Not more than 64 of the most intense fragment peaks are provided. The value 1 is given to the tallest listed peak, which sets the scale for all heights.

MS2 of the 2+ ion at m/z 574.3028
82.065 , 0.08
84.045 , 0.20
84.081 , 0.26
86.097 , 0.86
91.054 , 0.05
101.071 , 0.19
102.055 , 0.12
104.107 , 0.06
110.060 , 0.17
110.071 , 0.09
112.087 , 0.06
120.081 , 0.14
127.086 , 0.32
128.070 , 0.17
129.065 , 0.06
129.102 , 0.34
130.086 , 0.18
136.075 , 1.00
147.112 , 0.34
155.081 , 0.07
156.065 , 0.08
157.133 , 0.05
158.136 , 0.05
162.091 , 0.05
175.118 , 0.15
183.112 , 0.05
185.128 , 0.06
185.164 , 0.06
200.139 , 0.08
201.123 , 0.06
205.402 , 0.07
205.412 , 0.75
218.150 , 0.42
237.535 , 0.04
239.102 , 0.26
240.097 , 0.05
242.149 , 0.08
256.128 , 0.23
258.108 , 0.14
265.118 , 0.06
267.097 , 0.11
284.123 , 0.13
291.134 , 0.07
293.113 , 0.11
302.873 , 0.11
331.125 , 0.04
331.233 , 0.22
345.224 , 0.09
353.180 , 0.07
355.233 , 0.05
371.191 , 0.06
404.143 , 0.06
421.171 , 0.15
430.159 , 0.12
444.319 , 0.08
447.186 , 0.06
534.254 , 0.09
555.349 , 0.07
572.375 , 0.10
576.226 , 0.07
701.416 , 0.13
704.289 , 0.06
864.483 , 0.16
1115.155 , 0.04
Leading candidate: [Delta:H(2)C(2)]-QEYEQLIAK
Conf.: 0.90
Backbone bonds with an ion: 8 of 8; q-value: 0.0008; Order not fixed by the main ion series: none
Assigned peaks:
136.075 immonium Y
86.097 immonium L/I
218.150 y2+
147.112 y1+
129.102 y1-H2O+
127.086 a1+
84.081 immonium K-NH3
256.128 a2+
331.233 y3+
84.045 immonium E-H2O
101.071 immonium Q
130.086 y1-NH3+
864.483 y7+
421.171 internal-YEQ
258.108 internal-EQ
284.123 b2+
701.416 y6+
102.055 immonium E
430.159 b3-NH3+
293.113 internal-EY
267.097 b2-NH3+
572.375 y5+
534.254 internal-YEQL
444.319 y4+
200.139 y2-H2O+
242.149 internal-QL
576.226 b4+
155.081 b1+
353.180 internal-EQL-H2O
555.349 y5-NH3+
185.128 internal-IA
704.289 b5+
447.186 b3+
201.123 y2-NH3+
265.118 internal-EY-CO
371.191 internal-EQL
355.233 internal-QLI
157.133 internal-IA-CO
240.097 internal-EQ-H2O

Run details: Organism: Mus musculus. Sample conditions: genotype: wild type; treatment: IgG control pull-down. Digestion: trypsin. Spectra were acquired by HCD fragmentation; the instrument was Q Exactive.